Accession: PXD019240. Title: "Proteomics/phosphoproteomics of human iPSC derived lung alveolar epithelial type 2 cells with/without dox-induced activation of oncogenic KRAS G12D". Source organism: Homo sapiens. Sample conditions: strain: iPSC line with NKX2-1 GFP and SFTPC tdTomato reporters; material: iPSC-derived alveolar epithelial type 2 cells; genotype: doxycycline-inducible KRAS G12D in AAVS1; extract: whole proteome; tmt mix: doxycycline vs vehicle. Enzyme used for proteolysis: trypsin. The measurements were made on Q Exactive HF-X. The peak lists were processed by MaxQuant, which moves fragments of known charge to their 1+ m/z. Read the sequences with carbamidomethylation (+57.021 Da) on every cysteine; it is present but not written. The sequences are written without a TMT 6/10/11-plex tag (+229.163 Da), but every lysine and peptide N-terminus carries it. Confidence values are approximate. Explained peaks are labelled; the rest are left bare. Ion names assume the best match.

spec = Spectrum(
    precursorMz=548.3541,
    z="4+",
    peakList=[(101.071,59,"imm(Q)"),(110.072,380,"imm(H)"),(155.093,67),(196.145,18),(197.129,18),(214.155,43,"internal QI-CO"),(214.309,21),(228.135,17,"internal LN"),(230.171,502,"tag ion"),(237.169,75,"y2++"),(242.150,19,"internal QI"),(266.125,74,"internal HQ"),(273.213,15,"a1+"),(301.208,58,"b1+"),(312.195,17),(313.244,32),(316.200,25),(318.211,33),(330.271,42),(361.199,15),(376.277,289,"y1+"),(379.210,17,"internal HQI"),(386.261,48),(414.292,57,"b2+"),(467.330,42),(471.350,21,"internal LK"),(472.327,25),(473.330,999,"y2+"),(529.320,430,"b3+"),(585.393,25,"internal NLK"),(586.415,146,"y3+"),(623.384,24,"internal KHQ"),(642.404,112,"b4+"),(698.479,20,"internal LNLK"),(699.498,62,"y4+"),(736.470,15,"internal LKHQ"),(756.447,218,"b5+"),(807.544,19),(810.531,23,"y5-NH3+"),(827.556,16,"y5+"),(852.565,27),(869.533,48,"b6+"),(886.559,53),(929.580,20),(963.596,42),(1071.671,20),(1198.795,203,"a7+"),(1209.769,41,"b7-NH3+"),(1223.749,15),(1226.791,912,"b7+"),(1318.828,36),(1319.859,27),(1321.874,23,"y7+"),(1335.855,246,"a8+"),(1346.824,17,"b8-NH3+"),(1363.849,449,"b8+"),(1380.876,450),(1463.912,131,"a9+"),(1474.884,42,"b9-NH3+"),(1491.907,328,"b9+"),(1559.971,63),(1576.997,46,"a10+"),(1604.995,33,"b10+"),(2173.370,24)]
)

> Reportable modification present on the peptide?
No modifications to list.

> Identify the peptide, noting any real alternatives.
ALDLNLKHQILPK
Match confidence: very strong

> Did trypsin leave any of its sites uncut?
Missed cleavages: 1; C-terminal to K7.

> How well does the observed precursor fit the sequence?
m/z calculated: 548.3540. Resulting error: +0.2 ppm.

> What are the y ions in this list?
y1, y2, y3, y4, y5 and y7.